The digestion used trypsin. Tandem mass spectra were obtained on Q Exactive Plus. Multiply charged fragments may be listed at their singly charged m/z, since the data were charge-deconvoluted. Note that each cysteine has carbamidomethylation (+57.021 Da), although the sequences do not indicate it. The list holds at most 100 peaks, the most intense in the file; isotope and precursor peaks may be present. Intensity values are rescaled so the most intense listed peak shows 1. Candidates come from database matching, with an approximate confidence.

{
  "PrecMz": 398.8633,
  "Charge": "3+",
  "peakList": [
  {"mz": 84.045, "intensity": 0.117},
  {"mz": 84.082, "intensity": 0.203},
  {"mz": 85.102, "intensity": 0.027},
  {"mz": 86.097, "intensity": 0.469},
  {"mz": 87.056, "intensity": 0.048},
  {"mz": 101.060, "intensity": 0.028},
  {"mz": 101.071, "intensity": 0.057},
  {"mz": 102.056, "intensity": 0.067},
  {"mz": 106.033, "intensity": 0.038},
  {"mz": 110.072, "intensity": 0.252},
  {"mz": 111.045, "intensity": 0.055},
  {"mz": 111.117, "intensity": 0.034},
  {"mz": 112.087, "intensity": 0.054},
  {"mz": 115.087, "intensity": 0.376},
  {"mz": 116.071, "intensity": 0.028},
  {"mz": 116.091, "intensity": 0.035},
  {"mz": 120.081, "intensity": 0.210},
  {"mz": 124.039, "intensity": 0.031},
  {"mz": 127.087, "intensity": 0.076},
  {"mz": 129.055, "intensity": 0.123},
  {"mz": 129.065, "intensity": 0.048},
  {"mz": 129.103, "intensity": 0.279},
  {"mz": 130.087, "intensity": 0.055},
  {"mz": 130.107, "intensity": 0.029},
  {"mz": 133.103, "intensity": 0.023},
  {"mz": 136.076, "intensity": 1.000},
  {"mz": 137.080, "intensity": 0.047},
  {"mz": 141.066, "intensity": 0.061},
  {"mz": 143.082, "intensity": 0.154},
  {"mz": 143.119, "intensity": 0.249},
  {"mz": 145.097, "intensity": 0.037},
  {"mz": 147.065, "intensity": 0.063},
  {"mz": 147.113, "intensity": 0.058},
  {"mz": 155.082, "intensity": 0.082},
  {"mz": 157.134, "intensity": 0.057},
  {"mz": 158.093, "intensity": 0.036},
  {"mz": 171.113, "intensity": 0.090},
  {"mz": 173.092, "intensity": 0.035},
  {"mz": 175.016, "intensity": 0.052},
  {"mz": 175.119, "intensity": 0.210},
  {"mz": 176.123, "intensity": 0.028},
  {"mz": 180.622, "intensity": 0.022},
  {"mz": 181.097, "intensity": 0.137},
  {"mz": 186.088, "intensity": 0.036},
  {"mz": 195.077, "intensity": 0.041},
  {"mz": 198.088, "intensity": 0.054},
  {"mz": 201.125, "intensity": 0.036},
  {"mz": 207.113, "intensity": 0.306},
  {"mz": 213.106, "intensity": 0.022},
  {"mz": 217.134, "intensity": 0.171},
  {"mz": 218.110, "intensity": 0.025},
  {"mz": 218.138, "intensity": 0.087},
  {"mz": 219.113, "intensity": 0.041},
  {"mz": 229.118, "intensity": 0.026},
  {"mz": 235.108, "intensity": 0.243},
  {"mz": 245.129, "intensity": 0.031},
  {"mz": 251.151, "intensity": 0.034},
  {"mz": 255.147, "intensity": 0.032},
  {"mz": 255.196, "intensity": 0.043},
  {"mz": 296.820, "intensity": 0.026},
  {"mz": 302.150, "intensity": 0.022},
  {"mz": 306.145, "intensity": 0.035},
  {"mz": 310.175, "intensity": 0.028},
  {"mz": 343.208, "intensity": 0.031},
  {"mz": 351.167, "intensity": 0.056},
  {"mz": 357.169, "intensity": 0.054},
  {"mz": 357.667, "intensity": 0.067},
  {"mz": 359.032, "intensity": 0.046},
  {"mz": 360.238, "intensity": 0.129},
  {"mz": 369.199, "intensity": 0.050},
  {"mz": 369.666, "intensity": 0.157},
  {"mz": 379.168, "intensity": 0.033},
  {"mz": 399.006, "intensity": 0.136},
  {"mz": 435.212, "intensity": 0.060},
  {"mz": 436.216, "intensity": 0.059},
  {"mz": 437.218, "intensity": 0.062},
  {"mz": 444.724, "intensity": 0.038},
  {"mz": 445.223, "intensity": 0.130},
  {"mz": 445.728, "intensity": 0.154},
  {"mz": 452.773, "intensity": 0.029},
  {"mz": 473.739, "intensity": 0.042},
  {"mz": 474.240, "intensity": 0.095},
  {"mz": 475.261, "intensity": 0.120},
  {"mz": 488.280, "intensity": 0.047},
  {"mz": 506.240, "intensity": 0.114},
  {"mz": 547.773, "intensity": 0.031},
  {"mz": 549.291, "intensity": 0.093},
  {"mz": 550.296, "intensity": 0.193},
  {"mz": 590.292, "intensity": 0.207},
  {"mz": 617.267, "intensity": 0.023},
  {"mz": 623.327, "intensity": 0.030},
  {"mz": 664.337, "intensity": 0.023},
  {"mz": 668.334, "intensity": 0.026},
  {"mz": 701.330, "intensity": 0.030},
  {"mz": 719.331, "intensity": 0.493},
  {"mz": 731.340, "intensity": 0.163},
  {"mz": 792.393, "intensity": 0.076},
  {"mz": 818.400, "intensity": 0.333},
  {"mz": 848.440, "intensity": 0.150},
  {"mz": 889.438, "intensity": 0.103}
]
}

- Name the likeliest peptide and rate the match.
  AAYAVEDDGKR (secure, 99%)

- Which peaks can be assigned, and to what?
  imm E-H2O at 84.045, imm K-NH3 at 84.082, imm E at 102.056, imm R-NH3 at 112.087, a2+ at 115.087, a2+ 13C at 116.091, imm Y at 136.076, imm Y 13C at 137.080, b2+ at 143.082, y1-NH3+ at 158.093, y1+ at 175.119, y1+ 13C at 176.123, y3++ at 180.622, b3+ at 306.145, y3-NH3+ at 343.208, y6-H2O++ at 351.167, y3+ at 360.238, y8++ at 445.223, y4+ at 475.261, y5+ at 590.292, y6-H2O+ at 701.330, y6+ at 719.331, y7+ at 818.400, y8+ at 889.438

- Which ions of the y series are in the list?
  y1, y3, y4, y5, y6, y7 and y8.

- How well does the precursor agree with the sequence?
  Calculated m/z 398.8632 implies an error of +0.3 ppm.

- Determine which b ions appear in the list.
  b2 and b3.